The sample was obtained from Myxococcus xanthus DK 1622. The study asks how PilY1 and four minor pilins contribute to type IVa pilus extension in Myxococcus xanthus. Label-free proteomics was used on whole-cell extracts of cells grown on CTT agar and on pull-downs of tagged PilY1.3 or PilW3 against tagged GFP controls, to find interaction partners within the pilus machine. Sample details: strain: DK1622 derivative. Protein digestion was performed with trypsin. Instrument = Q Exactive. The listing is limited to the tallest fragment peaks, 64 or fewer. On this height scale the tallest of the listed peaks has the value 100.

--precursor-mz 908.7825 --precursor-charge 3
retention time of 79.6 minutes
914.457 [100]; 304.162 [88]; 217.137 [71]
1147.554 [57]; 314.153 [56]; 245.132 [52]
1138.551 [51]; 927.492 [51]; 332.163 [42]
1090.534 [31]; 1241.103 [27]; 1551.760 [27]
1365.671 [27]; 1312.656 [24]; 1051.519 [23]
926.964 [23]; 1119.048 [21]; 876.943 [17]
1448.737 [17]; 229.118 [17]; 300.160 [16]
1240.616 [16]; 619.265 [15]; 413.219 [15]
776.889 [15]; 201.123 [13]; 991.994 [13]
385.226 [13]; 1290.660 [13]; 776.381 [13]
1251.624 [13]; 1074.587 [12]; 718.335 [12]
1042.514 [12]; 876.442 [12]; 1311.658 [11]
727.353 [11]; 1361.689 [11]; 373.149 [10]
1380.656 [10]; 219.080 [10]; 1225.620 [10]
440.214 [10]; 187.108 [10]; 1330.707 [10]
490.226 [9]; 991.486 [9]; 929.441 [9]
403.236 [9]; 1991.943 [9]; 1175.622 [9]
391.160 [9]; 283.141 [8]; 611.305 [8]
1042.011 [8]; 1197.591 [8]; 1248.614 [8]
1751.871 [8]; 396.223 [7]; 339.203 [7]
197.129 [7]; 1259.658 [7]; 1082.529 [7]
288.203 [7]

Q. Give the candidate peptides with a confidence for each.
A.
1) LMSVGGPTETSLWNISHPVVEADER [99%]

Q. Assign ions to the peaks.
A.
y(2)+: 304.162
y(4)+: 490.226
y(5)+: 619.265
y(6)+: 718.335
y(8)+: 914.457
y(9)+: 1051.519
y(10)+: 1138.551
y(11)+: 1251.624
y(12)+: 1365.671
y(13)+: 1551.760
y(13)++: 776.381
y(15)+: 1751.871
y(15)++: 876.442
y(16)++: 926.964
y(17)++: 991.486
y(18)++: 1042.011
y(19)++: 1090.534
y(20)++: 1119.048
y(21)++: 1147.554
y(23)++: 1240.616
b(2)+: 245.132
b(3)+: 332.163
b(3)-H2O+: 314.153
b(4)-H2O+: 413.219
a(2)+: 217.137
internal SV: 187.108
internal PV: 197.129
internal SL: 201.123
internal MS: 219.080
internal VE: 229.118
internal PVVEAD: 611.305
y(13)++ iso1: 776.889
y(15)++ iso1: 876.943
y(17)++ iso1: 991.994
y(18)++ iso1: 1042.514

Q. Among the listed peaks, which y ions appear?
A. y2, y4, y5, y6, y8, y9, y10, y11, y12, y13, y15, y16, y17, y18, y19, y20, y21 and y23.

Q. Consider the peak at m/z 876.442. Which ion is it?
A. mz=876.442; ion=y(15)++; description=the last 15 residues (SLWNISHPVVEADER), charge 2+